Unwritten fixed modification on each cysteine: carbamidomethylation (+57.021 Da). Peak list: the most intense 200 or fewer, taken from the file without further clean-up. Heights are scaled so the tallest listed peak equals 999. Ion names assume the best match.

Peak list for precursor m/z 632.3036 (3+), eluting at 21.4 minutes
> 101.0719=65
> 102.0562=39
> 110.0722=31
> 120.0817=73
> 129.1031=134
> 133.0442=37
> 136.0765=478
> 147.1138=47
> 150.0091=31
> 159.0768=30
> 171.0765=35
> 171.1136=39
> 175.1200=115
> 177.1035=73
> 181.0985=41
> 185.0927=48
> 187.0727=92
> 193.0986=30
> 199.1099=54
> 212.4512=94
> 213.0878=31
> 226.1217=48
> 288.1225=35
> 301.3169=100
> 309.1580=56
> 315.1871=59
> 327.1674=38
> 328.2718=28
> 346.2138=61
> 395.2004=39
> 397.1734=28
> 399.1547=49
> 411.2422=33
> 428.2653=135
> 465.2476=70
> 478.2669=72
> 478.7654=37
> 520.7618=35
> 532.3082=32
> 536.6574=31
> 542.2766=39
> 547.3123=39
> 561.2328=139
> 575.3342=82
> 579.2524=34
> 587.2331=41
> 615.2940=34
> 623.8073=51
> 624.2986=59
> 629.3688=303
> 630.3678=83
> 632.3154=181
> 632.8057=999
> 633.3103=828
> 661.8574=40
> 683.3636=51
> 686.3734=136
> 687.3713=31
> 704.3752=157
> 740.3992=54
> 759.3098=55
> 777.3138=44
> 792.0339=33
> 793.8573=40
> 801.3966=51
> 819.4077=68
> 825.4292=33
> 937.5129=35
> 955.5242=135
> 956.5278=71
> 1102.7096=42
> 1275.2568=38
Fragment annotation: [(136.0765, "imm(Y)"), (629.3688, "y6"), (955.5242, "y9"), (129.1031, "y1-H2O"), (630.3678, "y6 isotope"), (478.2669, "y9^2+"), (956.5278, "y9 isotope"), (101.0719, "imm(Q)"), (346.2138, "y3"), (315.1871, "y6^2+"), (309.1580, "int PTQ-H2O"), (759.3098, "b7-H2O"), (740.3992, "y7-NH3"), (399.1547, "b4-H2O"), (147.1138, "y1"), (777.3138, "b7"), (102.0562, "a1"), (327.1674, "int PTQ"), (478.7654, "y9^2+ isotope"), (133.0442, "imm(C(cam))"), (288.1225, "b3"), (937.5129, "y9-H2O"), (532.3082, "y5"), (213.0878, "b2-H2O")]
Candidate sequences:
- ETGETCVYPTQPSVAQK [0.90]
Calculated monoisotopic mass: 1893.8778 Da
Backbone bonds with an ion: 7 of 16
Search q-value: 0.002
Source protein: Collagen alpha-1(I) chain (COL1A1, P02452)
Residues: 1294-1310
Precursor neutral mass: 1893.889 Da

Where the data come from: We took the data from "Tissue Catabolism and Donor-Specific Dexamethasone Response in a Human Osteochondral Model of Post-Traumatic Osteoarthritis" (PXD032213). Source species: Homo sapiens. Experimental condition: material: explant culture medium; clinical group: normal (Collins grade 0-1); treatment: no treatment; time: pooled medium days 3-21; medium: low-glucose phenol red-free DMEM. The protease here was trypsin. Precursors were fragmented using HCD; instrument: Q Exactive HF-X.